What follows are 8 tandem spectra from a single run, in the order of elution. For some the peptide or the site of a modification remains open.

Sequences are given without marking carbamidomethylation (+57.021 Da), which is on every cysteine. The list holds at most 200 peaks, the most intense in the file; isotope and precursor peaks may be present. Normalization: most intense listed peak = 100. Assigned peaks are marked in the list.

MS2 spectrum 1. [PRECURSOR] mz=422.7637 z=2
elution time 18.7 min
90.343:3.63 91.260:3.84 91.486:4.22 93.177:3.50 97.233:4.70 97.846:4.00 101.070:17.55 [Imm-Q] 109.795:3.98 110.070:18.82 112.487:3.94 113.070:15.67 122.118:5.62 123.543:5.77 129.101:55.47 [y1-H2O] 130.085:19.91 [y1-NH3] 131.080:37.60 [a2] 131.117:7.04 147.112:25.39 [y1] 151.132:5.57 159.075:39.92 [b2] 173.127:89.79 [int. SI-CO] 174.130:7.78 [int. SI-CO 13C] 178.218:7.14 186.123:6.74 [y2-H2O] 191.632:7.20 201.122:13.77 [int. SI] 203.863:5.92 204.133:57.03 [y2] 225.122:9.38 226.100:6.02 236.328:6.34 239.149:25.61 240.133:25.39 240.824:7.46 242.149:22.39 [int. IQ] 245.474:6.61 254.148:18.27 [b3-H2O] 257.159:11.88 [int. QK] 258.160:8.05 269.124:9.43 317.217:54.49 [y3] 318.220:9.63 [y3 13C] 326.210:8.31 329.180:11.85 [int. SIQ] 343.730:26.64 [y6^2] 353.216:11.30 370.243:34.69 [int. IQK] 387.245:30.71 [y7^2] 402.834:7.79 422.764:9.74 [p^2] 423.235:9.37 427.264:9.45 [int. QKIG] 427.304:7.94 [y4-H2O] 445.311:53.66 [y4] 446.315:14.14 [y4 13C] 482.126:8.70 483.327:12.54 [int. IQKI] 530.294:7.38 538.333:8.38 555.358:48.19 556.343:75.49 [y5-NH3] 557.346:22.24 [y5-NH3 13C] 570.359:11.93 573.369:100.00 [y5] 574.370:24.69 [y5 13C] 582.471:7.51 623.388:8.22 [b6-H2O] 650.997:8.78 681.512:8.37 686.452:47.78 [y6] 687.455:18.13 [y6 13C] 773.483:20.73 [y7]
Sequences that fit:
* ASIQKIGK (prob. 99%)
Modified residues: none; Precursor error: -5.9 ppm; Backbone bonds with an ion: 7 of 7; Taxon: Flavobacterium johnsoniae

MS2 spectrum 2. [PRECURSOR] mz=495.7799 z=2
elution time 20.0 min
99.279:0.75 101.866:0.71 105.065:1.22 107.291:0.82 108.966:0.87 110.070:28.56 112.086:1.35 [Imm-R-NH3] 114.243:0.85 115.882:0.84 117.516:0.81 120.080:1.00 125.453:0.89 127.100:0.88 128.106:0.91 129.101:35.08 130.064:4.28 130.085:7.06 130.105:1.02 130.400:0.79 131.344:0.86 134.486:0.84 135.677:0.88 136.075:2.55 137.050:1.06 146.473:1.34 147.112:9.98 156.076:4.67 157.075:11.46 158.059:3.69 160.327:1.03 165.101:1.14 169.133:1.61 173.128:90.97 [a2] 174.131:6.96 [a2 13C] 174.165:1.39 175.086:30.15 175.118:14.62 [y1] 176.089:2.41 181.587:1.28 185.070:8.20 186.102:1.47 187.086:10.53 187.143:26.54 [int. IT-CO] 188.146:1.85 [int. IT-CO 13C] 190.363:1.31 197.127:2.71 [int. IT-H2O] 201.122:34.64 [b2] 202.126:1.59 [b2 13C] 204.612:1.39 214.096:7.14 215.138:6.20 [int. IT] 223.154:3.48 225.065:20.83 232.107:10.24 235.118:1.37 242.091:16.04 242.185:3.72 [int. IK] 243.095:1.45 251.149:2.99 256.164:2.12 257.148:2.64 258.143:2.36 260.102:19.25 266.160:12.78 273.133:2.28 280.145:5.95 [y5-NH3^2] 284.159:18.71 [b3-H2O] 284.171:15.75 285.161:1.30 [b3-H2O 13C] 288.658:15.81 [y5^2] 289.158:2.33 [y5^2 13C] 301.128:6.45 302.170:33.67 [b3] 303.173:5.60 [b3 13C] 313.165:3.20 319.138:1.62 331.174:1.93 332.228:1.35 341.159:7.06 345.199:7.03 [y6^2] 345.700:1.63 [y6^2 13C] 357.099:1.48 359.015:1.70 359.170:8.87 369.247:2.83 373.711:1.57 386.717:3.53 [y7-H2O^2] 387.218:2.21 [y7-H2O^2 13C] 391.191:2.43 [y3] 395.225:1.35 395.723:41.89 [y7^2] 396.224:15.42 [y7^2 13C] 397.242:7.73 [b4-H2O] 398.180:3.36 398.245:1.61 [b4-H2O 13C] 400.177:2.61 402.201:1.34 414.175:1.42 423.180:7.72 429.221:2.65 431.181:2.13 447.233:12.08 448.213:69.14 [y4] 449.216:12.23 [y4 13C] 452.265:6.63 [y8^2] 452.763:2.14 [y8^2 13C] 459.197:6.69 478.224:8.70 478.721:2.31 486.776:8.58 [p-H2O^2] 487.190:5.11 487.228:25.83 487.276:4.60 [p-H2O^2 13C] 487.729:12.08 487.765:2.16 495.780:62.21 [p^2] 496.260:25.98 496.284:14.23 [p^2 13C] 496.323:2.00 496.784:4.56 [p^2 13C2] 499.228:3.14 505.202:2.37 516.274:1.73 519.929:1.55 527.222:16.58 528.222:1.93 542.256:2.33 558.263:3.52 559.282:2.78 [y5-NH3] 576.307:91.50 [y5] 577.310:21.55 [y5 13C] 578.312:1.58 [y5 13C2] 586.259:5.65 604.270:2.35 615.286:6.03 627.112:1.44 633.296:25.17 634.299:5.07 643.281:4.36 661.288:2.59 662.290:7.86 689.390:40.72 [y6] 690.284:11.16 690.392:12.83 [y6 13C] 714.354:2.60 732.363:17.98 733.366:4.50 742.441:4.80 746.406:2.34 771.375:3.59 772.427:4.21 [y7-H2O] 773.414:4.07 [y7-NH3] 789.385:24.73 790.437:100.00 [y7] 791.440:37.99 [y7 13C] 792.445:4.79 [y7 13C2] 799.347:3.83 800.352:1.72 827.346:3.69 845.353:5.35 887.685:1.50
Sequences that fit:
* SITIKGSER (prob. 99%)
Modified residues: none; Precursor error: -5.4 ppm; Backbone bonds with an ion: 7 of 8; Taxon: Flavobacterium johnsoniae

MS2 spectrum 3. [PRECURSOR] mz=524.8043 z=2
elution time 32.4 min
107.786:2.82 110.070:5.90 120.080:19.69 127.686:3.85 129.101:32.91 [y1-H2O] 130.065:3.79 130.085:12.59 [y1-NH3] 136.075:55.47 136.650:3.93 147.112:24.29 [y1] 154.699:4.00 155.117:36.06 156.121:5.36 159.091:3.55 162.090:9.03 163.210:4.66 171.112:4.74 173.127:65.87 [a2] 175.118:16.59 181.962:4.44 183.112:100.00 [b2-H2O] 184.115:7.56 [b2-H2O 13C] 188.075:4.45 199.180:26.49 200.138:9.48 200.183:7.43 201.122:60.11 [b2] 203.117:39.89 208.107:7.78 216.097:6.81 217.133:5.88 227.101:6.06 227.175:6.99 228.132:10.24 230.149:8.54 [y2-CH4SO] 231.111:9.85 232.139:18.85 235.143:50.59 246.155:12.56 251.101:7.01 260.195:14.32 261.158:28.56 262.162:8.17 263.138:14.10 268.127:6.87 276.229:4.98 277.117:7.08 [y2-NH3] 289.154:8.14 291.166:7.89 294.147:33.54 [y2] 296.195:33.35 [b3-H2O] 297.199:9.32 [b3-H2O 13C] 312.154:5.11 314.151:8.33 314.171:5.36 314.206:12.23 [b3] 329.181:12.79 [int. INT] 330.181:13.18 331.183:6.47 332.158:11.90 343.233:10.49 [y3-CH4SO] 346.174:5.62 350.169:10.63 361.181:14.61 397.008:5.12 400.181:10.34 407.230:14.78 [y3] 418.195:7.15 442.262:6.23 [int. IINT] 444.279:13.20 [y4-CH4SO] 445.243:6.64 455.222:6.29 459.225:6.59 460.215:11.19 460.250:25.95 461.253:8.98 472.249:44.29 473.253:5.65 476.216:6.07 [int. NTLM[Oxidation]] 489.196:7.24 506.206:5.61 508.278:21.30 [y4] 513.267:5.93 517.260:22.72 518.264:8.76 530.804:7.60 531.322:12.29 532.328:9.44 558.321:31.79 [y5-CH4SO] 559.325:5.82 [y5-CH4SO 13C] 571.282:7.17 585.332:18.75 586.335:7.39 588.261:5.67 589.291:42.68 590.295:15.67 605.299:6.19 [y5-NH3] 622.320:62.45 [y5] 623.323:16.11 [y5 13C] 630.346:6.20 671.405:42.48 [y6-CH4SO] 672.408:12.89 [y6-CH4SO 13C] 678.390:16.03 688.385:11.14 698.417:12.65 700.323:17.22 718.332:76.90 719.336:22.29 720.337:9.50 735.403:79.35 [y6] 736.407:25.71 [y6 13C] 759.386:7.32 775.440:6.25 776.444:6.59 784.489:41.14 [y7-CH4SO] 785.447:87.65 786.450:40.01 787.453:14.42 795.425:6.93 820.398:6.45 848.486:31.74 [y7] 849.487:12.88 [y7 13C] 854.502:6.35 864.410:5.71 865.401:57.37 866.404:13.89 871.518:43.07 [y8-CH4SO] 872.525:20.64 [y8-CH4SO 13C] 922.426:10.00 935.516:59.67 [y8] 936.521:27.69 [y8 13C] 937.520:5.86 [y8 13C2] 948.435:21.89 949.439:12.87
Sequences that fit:
* ISIINTLM[Oxidation]K (prob. 99%)
Modified residues: oxidation on M8; Precursor error: -5.5 ppm; Backbone bonds with an ion: 8 of 8; Taxon: Flavobacterium johnsoniae

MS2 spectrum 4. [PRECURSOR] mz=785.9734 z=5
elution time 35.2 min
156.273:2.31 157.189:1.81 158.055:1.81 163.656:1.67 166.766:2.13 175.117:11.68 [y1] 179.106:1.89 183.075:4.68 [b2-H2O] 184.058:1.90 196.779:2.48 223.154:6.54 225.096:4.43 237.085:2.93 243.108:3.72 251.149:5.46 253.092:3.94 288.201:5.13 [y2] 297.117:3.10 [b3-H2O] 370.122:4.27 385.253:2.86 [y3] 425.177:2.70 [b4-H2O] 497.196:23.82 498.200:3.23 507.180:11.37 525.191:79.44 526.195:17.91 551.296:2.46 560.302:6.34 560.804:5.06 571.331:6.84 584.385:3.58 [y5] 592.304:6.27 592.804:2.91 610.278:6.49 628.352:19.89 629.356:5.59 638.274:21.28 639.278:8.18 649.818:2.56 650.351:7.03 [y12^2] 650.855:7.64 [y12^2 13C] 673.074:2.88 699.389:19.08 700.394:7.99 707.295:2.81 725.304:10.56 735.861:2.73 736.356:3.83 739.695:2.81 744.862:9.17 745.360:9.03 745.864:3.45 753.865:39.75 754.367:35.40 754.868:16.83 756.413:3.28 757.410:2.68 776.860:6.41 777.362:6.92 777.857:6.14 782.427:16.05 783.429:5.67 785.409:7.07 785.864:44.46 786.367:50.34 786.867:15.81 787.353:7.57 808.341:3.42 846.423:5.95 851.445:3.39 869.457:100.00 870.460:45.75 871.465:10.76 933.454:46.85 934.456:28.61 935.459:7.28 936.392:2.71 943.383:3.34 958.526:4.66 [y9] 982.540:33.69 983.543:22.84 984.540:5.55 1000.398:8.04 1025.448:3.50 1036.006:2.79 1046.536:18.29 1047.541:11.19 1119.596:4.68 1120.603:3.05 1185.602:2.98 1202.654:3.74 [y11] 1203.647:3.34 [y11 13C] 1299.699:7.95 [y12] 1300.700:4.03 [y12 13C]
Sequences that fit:
* EANQIDSPSEQGEEKFYLHYNFPPFSTGEAKPLR (prob. 60%)

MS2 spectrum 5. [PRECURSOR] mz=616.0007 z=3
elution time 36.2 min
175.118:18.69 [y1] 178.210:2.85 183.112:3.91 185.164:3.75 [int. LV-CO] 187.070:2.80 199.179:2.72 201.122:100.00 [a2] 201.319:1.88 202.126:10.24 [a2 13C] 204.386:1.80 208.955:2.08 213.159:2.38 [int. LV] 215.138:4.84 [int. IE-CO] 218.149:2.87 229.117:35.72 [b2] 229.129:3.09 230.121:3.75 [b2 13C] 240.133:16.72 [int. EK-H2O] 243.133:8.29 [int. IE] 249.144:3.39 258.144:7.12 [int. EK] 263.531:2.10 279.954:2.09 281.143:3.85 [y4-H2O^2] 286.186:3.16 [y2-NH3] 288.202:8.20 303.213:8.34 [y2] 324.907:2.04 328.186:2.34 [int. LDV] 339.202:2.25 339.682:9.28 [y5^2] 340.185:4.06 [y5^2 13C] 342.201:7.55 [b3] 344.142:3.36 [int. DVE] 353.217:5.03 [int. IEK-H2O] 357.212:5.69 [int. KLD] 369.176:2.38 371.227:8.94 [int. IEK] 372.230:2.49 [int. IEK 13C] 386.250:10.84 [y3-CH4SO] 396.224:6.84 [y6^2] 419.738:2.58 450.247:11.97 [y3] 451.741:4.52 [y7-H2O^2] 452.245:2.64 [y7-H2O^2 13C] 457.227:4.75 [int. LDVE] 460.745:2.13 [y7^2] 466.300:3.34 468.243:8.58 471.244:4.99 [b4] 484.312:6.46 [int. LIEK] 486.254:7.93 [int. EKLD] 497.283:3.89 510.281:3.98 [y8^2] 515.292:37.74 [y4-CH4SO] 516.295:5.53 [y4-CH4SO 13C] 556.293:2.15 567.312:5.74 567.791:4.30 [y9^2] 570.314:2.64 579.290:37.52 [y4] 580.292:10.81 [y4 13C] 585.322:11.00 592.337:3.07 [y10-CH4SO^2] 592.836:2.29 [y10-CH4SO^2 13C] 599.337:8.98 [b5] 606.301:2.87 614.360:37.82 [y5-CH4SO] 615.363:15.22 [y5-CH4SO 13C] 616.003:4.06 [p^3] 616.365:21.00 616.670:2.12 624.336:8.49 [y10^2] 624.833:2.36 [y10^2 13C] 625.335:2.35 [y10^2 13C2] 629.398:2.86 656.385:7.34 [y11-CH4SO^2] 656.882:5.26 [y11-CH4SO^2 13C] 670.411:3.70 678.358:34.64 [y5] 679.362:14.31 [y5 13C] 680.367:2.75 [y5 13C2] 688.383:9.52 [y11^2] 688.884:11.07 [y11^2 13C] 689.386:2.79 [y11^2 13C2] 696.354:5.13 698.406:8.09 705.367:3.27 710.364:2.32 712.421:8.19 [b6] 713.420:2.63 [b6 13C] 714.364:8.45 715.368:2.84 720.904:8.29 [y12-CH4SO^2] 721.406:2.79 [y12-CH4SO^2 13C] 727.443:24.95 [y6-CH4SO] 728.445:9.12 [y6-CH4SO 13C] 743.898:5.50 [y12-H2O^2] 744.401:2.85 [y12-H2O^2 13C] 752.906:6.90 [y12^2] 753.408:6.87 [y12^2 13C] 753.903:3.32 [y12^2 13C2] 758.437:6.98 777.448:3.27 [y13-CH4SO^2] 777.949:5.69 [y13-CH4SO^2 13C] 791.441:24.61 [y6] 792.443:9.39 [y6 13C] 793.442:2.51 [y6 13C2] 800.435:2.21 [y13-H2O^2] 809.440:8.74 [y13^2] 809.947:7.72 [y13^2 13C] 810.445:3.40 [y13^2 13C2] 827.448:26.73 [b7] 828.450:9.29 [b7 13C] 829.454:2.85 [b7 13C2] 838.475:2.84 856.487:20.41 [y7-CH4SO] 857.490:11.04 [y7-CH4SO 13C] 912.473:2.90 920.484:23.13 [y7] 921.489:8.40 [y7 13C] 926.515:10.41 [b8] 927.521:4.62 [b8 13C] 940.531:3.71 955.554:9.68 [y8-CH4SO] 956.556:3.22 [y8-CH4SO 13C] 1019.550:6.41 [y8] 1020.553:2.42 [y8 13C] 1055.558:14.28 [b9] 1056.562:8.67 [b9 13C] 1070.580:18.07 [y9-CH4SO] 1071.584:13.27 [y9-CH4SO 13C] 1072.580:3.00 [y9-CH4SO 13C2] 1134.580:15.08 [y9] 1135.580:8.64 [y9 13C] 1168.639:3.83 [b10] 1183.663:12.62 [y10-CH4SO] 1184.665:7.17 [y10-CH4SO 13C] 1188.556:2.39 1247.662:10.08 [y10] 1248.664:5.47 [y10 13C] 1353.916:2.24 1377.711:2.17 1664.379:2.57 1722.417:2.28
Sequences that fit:
* DLIEKLDVELVEM[Oxidation]KR (prob. 99%)
Modified residues: oxidation on M13; Precursor error: -6.2 ppm; Backbone bonds with an ion: 13 of 14; Taxon: Flavobacterium johnsoniae

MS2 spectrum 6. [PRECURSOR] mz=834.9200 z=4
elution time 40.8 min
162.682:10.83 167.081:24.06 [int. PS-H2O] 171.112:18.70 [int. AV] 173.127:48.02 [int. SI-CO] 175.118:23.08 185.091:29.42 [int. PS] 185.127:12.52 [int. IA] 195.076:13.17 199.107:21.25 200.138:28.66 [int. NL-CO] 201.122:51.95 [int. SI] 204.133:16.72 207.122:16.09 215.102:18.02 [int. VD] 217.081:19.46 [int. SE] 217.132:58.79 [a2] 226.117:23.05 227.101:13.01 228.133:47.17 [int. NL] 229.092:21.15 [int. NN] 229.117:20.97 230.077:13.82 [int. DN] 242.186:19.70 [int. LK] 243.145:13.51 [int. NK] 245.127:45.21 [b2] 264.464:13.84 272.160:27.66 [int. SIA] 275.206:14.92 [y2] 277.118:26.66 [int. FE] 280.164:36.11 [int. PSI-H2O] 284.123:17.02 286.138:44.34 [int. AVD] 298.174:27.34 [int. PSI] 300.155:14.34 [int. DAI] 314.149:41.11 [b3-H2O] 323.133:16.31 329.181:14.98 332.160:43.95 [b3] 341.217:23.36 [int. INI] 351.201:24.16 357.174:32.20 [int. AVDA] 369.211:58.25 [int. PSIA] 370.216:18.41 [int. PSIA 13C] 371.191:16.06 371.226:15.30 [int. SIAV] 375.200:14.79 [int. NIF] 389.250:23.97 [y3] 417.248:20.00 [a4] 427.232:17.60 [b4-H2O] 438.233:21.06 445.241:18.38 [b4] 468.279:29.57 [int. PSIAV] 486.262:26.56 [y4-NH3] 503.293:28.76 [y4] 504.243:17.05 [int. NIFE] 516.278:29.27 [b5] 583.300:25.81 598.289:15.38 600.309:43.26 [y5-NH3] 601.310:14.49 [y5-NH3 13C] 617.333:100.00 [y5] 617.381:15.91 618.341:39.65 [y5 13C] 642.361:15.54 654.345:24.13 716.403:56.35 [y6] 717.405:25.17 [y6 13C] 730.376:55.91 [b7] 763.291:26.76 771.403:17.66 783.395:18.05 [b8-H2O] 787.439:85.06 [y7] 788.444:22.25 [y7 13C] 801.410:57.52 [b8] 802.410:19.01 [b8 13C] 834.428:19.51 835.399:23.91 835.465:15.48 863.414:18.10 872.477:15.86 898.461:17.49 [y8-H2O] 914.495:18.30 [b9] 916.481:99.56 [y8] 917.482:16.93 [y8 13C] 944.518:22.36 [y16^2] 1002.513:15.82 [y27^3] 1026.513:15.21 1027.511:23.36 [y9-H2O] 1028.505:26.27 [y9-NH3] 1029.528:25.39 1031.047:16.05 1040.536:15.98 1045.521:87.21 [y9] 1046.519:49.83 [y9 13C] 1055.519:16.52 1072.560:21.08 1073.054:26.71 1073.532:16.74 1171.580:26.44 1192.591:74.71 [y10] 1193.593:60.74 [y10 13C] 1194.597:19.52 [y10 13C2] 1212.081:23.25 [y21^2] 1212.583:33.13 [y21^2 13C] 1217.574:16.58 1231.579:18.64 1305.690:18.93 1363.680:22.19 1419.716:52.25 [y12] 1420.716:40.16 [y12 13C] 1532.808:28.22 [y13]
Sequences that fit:
* FPSIAVDAISEM[Oxidation]GDNLKINIFEEAVNNNKK (prob. 99%)
Modified residues: oxidation on M12; Precursor error: -5.9 ppm; Backbone bonds with an ion: 19 of 29; Taxon: Flavobacterium johnsoniae

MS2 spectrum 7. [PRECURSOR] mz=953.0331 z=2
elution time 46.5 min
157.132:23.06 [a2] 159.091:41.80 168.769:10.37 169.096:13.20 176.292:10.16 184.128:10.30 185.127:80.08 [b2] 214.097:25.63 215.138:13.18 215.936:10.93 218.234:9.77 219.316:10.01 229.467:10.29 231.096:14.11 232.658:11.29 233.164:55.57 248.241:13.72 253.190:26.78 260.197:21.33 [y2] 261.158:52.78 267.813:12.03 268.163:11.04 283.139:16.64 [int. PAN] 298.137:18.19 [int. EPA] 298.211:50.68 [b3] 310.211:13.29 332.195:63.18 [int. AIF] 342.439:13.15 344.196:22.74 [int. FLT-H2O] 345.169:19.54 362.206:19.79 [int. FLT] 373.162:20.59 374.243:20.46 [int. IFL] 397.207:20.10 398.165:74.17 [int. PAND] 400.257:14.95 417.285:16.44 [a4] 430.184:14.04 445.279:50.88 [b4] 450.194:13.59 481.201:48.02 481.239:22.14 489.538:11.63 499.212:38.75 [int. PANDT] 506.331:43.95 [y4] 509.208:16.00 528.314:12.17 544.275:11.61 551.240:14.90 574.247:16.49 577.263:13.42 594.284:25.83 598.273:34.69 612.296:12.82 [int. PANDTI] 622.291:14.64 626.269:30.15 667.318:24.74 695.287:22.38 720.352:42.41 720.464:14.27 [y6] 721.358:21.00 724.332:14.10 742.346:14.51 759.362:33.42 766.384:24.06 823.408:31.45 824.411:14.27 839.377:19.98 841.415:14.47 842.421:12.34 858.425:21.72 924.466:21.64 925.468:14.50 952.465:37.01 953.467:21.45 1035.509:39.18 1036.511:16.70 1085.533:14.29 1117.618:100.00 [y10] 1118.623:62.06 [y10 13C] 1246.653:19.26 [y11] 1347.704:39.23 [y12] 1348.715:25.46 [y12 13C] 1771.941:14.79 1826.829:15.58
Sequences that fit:
* IAIFLTEPANDTIFVLK (prob. 99%)
Modified residues: none; Precursor error: -7.5 ppm; Backbone bonds with an ion: 9 of 16; Taxon: Flavobacterium johnsoniae

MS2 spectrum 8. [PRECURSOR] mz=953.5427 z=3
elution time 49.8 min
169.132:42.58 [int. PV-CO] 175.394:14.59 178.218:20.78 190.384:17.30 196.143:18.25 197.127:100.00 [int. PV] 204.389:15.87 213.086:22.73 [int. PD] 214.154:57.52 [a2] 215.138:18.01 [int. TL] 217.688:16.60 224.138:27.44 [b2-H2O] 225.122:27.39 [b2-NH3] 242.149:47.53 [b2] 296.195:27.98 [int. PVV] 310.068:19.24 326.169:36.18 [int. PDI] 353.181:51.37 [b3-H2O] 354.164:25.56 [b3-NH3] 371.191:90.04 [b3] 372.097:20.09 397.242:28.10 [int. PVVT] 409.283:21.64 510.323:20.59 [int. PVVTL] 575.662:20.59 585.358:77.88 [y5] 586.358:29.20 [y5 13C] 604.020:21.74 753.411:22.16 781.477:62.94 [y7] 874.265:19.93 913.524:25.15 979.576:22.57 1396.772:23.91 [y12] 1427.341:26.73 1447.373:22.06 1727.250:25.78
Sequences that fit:
* QLEIPVVTLNELLLENKMPVPDIIK (prob. 60%)

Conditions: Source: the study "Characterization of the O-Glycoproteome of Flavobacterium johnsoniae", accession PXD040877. Sampled organism(s): Flavobacterium johnsoniae UW101. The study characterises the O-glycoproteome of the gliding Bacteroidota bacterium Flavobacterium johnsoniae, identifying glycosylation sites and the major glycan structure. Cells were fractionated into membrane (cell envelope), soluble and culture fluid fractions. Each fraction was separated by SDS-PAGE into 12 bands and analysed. Recorded for this sample: strain: UW101; material: soluble fraction; extract: SDS-PAGE gel bands, trypsin digest. Proteolysis: trypsin. Data were collected on Orbitrap Fusion Lumos.